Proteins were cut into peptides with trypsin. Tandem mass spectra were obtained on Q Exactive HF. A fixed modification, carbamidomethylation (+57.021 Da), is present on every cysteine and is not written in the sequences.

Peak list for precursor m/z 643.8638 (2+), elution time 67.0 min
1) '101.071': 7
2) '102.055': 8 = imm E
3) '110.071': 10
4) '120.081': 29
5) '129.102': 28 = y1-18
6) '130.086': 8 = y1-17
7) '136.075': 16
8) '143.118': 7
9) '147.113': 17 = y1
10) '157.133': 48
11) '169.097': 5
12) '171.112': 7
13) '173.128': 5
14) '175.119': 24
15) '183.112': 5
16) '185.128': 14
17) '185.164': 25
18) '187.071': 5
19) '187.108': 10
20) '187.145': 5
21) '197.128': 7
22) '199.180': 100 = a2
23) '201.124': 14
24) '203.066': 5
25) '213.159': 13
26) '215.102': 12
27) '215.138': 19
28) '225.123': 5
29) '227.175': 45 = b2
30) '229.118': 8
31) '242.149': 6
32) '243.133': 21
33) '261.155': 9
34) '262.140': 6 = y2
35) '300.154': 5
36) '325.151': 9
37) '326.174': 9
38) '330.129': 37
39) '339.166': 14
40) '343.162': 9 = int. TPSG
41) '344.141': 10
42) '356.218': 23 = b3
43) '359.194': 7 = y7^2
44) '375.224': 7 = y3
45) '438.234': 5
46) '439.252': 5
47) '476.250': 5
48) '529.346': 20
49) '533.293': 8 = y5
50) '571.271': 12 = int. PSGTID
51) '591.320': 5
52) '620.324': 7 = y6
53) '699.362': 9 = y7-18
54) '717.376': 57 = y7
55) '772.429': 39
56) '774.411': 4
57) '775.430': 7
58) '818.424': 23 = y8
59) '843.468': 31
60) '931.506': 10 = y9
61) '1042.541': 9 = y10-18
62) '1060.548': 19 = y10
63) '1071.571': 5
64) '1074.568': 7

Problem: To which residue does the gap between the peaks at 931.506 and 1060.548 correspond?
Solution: The gap comes to 129.042. The residue that fits is glutamate (E), residue mass 129.043.

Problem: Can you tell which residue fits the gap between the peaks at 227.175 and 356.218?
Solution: A difference of 129.043 is observed; it matches glutamate (E), residue mass 129.043.

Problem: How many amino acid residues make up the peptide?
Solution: Residues: 12.

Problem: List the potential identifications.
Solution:
#1 IIELTPSGTIDK (high, 99%)

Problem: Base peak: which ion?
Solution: It is a2 at m/z 199.180: the first 2 residues (II), charge 1+, minus CO.

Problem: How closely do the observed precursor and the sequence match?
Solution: Since the calculated m/z is 643.8637, the error works out to +0.1 ppm.

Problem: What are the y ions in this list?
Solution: y1, y2, y3, y5, y6, y7, y8, y9 and y10.

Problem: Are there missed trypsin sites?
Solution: Missed sites: 0.